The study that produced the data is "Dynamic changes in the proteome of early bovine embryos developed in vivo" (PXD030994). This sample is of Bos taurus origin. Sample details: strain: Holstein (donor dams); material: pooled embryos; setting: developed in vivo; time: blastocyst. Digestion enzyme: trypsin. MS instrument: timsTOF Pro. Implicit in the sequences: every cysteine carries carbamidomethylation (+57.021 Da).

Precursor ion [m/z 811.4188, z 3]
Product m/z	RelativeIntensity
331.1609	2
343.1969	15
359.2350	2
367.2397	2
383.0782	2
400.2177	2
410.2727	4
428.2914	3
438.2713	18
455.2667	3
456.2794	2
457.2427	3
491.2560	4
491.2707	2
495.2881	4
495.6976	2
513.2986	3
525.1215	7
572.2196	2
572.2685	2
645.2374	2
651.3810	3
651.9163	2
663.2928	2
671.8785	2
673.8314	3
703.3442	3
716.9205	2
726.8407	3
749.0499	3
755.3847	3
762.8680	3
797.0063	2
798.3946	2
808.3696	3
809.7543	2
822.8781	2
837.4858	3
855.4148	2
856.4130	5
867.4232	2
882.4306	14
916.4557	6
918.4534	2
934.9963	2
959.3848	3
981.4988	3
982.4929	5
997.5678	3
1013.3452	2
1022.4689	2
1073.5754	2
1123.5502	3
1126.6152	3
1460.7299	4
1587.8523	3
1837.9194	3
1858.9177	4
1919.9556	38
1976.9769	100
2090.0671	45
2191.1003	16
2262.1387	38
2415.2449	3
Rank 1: AVATLGPISVAVDAHNPSFQFYK
Match probability: 90%
Calculated mass: 2431.2536 Da
Share of listed intensity explained: 66%
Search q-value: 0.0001
Organism: Bos taurus
Neutral mass: 2431.235 Da
Marked peaks:
343.20,b4
438.27,b5-H2O
456.28,b5
457.24,y3
495.29,b6-H2O
513.30,b6
726.84,y12++
855.41,y15++
916.46,y7
1919.96,y17
1976.98,y18
2090.07,y19
2191.10,y20
2262.14,y21